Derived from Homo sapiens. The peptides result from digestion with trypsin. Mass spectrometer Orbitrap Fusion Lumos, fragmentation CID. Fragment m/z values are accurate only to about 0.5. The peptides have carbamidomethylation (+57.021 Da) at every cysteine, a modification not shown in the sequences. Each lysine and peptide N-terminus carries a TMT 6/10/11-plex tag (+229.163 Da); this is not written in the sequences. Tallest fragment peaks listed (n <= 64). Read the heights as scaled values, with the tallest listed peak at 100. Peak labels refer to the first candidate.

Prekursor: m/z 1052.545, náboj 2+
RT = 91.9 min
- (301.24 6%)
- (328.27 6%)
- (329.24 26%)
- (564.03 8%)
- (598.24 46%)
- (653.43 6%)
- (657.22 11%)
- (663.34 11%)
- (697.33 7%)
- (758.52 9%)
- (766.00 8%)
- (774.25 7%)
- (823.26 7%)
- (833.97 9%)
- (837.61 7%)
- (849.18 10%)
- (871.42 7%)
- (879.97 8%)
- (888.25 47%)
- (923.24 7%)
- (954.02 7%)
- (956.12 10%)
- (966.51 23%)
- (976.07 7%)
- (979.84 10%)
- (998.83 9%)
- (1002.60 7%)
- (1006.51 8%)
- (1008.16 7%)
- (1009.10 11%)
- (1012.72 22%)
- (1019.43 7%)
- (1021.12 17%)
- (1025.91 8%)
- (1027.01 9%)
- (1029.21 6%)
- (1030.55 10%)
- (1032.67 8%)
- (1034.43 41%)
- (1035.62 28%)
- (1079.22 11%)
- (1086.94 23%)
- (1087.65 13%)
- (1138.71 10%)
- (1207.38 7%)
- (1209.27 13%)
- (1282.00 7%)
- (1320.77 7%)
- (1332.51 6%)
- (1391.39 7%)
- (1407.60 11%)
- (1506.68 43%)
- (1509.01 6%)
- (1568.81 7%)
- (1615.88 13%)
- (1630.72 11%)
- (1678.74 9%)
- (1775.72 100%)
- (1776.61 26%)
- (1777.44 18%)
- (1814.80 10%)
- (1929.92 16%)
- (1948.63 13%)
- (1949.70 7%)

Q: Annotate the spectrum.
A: 301.24 a(1) | 329.24 b(1) | 598.24 b(4) | 697.33 b(5) | 888.25 y(16) 2+ | 966.51 y(8) | 1079.22 y(9) | 1138.71 b(9) | 1207.38 y(10) | 1320.77 y(11) | 1407.60 y(12) | 1506.68 y(13) | 1568.81 b(13) | 1678.74 y(15) | 1775.72 y(16) | 1776.61 y(16) iso1 | 1814.80 b(15) | 1929.92 b(16)

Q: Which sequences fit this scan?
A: VPGDVSLQLSTLEMDDR [firm, 99%]

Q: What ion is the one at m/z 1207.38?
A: m/z: 1207.38 | Ion: y(10) | Description: the last 10 residues (QLSTLEMDDR), charge 1+

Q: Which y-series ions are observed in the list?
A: y8, y9, y10, y11, y12, y13, y15 and y16.

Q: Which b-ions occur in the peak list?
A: b1, b4, b5, b9, b13, b15 and b16.